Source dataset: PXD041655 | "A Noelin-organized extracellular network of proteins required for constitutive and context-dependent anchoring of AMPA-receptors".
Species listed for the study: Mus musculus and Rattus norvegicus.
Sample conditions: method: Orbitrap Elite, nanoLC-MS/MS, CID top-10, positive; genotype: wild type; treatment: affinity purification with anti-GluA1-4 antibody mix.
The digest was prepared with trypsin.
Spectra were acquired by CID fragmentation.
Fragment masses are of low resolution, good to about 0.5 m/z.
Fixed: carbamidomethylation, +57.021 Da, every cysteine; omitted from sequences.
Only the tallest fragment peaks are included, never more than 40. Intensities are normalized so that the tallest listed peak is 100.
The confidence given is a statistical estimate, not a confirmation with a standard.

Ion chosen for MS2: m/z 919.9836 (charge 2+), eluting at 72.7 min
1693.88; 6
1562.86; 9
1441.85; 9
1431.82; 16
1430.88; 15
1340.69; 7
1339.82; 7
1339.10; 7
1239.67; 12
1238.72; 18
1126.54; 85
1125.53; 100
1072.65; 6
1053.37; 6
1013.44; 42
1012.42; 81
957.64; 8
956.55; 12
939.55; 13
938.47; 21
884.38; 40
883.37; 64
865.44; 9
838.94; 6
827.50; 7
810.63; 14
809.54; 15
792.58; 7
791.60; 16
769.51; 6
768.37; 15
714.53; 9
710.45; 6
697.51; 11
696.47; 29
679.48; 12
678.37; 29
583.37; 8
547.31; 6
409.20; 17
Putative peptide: TVVVTTILES(fo)PYVMMK
Assignment confidence: 0.40
Measured neutral mass: 1837.953 Da
Fragment assignments:
409.20 y3
583.37 b6-H2O
696.47 b7-H2O
697.51 b7-H2O isotope
714.53 b7
768.37 y6
769.51 y6 isotope
809.54 b8-H2O
827.50 b8
865.44 y7-H2O
883.37 y7
884.38 y7 isotope
938.47 b9-H2O
939.55 b9-H2O isotope
956.55 b9
957.64 b9 isotope
1012.42 y8
1013.44 y8 isotope
1125.53 y9
1126.54 y9 isotope
1238.72 y10
1239.67 y10 isotope
1339.82 y11
1340.69 y11 isotope
1430.88 b13
1431.82 b13 isotope